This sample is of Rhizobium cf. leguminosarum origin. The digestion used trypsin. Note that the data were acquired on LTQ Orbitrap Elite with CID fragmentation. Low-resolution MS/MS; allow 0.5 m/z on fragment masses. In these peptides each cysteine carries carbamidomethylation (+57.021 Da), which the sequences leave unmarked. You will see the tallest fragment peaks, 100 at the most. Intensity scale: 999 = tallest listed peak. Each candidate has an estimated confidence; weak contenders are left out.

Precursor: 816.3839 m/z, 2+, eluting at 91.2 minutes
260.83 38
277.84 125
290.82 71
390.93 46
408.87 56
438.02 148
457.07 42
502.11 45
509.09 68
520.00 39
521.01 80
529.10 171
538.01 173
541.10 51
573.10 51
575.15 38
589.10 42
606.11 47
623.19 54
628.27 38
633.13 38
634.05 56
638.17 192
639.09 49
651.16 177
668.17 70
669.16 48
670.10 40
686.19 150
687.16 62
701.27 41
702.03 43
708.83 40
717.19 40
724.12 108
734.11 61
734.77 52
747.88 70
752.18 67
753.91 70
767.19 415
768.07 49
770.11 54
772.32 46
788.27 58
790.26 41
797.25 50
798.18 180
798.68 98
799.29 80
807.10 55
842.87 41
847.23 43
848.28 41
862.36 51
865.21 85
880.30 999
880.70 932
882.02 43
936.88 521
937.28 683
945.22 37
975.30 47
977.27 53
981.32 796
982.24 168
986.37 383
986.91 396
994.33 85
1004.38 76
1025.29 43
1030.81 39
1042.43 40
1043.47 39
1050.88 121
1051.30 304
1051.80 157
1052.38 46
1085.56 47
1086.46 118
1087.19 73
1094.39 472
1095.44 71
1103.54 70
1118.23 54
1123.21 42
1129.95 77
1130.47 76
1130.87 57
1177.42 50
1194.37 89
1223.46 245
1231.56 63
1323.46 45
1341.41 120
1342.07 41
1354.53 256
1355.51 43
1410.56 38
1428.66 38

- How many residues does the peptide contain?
  14 residues long.

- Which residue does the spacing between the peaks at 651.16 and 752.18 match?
  A residue mass of 101.05, that of threonine (T), matches the observed gap of 101.02.

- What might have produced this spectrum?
  YNMEITLEEAFSGK
Estimated probability: 99%

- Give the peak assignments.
  277.84 b2
390.93 b3-H2O
438.02 y4
509.09 y5
520.00 b4-H2O
521.01 b4-NH3
538.01 b4
623.19 a5
633.13 b5-H2O
634.05 b5-NH3
638.17 y6
639.09 y6 isotope
651.16 b5
724.12 a6
734.11 b6-H2O
752.18 b6
767.19 y7
768.07 y7 isotope
847.23 b7-H2O
862.36 y8-H2O
865.21 b7
880.30 y8
977.27 b8-NH3
981.32 y9
982.24 y9 isotope
994.33 b8
1094.39 y10
1177.42 b10-NH3
1194.37 b10
1223.46 y11
1323.46 b11-H2O
1341.41 b11
1354.53 y12
1355.51 y12 isotope
1410.56 b12-H2O

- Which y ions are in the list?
  y4, y5, y6, y7, y8, y9, y10, y11 and y12.

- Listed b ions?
  b2, b4, b5, b6, b7, b8, b10 and b11.

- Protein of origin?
  Chaperone protein DnaJ (dnaJ, B5ZWQ1, Rhizobium leguminosarum), residues 125 to 138.